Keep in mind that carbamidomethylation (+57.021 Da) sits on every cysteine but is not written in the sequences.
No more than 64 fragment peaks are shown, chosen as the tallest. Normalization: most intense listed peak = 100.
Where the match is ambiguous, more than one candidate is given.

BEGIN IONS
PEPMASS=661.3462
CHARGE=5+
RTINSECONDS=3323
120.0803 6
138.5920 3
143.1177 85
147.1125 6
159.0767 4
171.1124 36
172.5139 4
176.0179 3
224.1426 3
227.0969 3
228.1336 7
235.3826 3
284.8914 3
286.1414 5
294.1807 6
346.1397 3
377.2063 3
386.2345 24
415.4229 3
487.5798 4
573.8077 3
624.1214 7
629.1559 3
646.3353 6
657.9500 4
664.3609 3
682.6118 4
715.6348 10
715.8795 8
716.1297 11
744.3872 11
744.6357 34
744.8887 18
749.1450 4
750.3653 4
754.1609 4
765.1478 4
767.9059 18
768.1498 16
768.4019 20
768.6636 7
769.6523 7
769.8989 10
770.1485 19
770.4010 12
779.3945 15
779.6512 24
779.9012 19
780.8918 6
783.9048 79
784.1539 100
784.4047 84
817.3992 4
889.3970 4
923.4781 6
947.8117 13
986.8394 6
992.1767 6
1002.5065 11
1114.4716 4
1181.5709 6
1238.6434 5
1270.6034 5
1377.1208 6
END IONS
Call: GLGTDDNTLIRVMVSRAEIDM[Oxidation]LDIRAHFK
Posterior probability: 60%
Runners-up: GLGTDDNTLIRVM[Oxidation]VSRAEIDMLDIRAHFK, 25%
The doubt is over which residue is modified.
Protein's organism: Homo sapiens
Peak labels, taking the likeliest candidate: 120.0803: imm F, 143.1177: a_2, 147.1125: y_1, 171.1124: b_2, 228.1336: b_3, 294.1807: y_2, 386.2345: y_6++, 573.8077: y_9++, 768.4019: y_19+++, 779.3945: y_13-NH3++, 779.9012: y_13-NH3++ 13C, 992.1767: y_25+++, 1238.6434: b_12-NH3

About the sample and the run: The sample analysed here came from Homo sapiens. The proteins had been digested by trypsin. Fragmentation by HCD.